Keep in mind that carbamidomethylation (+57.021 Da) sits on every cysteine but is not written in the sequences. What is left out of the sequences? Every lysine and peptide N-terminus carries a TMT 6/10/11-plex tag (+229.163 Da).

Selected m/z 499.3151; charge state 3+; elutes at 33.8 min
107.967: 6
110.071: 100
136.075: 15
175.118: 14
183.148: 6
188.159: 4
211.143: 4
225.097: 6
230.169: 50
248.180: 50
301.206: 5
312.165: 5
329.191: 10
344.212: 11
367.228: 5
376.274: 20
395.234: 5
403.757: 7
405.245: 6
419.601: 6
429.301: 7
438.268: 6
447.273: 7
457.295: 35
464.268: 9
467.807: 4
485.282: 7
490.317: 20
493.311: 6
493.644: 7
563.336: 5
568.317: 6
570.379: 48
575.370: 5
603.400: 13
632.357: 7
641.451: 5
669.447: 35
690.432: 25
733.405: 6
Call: NILVHSLNK
Posterior probability: 99%
Formula: C62[13C]8H120N16[15N]2O17 | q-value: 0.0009 | Source protein: Protein strawberry notch homolog 1 (Sbno1, Q689Z5) | Location: 368-376 | Measured neutral mass: 1494.923 Da | Stretches of unproven order: none
Annotation: {"imm. H": 110.071, "tag ion": 230.169, "b3": 570.379, "b4": 669.447, "b2": 457.295, "y4": 690.432, "y1": 376.274, "y2": 490.317, "y3": 603.400, "b1": 344.212, "b5^2+": 403.757, "a2": 429.301, "b6^2+": 447.273, "precursor-NH3^3+": 493.644, "internal-HS": 225.097, "b6-H2O^2+": 438.268, "precursor-H2O^3+": 493.311, "y5-H2O^2+": 405.245, "a4": 641.451}

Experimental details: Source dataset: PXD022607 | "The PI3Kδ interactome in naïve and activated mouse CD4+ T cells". Organism(s): Mus musculus. Experimental condition: material: CD4+ T cell blasts; extract: streptavidin affinity purification; mixed: p110δ-AviTag vs control pull-down, unstimulated vs TCR-stimulated. Proteolytic enzyme: trypsin. The mass spectrometer used was Q Exactive Plus, with HCD as the fragmentation method.